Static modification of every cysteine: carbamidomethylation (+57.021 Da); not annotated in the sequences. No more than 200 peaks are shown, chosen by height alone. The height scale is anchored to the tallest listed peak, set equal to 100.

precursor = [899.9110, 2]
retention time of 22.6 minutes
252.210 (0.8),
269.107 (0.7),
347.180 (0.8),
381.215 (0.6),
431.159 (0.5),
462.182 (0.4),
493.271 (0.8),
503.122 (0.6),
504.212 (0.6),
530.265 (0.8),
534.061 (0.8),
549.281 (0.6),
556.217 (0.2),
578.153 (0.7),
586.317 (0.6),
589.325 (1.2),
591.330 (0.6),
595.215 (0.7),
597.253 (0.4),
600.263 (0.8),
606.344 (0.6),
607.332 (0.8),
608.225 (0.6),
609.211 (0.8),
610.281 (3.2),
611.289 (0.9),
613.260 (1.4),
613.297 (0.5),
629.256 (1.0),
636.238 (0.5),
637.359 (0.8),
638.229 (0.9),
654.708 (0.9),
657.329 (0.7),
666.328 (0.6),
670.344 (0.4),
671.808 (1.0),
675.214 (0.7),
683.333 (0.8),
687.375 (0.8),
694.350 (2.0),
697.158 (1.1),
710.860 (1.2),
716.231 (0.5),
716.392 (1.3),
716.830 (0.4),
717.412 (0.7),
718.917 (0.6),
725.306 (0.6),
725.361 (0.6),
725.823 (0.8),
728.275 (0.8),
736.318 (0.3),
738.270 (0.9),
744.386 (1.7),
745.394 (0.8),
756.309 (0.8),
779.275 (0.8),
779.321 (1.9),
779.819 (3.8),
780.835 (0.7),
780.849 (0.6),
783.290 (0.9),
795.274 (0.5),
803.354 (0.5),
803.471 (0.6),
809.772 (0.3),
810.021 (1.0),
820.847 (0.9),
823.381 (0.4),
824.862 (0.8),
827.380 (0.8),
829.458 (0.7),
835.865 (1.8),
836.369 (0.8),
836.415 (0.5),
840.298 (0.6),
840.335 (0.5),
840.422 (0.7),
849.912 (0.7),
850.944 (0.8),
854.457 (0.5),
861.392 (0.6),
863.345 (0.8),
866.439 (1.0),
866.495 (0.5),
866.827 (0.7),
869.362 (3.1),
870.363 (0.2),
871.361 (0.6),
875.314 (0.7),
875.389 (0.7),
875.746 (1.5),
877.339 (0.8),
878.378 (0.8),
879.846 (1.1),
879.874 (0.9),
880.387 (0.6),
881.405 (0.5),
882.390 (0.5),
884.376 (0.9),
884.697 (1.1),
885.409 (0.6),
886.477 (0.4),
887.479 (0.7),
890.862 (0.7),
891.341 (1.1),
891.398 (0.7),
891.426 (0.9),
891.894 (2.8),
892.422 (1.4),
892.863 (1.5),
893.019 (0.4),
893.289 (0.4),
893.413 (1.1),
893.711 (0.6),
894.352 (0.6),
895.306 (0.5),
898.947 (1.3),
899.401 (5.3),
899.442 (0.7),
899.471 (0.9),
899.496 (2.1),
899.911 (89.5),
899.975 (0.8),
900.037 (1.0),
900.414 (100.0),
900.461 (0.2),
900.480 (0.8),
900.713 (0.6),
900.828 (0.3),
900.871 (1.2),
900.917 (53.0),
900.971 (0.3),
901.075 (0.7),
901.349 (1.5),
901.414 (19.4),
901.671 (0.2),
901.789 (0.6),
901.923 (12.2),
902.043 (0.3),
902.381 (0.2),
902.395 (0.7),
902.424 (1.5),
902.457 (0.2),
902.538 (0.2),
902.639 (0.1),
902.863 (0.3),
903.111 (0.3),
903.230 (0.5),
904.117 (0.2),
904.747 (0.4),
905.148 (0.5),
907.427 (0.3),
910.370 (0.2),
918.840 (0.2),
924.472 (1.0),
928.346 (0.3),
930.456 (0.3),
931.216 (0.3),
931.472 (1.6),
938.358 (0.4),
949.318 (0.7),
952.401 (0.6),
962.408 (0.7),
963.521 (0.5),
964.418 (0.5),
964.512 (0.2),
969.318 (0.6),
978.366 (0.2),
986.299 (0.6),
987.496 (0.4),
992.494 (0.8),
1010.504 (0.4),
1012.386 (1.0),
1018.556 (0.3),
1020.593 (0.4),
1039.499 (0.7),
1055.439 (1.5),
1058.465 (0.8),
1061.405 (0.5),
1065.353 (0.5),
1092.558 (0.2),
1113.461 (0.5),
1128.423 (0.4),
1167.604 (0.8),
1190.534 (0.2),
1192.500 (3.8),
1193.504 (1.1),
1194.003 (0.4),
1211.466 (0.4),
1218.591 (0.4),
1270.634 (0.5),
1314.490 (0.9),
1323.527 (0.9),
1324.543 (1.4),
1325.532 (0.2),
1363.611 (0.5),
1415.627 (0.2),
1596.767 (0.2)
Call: KIYAMHWGSDSSSSSR
Estimated probability: 99%
Other possibilities: none
Mass error: -1.7 ppm
Bond coverage: 11 of 15
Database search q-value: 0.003
Cleavage: one end was not made by the enzyme
Labelled peaks: 589.325 (b(5)-H2O); 607.332 (b(5)); 610.281 (y(6)); 611.289 (y(6) isotope); 716.392 (a(6)); 716.830 (b(13)-H2O 2+); 725.306 (y(7)); 725.823 (b(13) 2+); 744.386 (b(6)); 745.394 (b(6) isotope); 779.321 (y(14) 2+); 835.865 (y(15) 2+); 836.369 (y(15) 2+ isotope); 869.362 (y(9)); 870.363 (y(9) isotope); 891.398 (precursor-NH3 2+); 899.911 (precursor 2+); 900.414 (precursor 2+ isotope); 930.456 (b(7)); 987.496 (b(8)); 1055.439 (y(10)); 1192.500 (y(11)); 1193.504 (y(11) isotope); 1323.527 (y(12)); 1363.611 (b(12))

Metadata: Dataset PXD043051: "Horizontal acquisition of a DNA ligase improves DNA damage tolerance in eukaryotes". The sample material stems from Adineta vaga. The sample: material: whole animal soluble protein extract. Digested with trypsin. Note that the instrument was timsTOF Pro.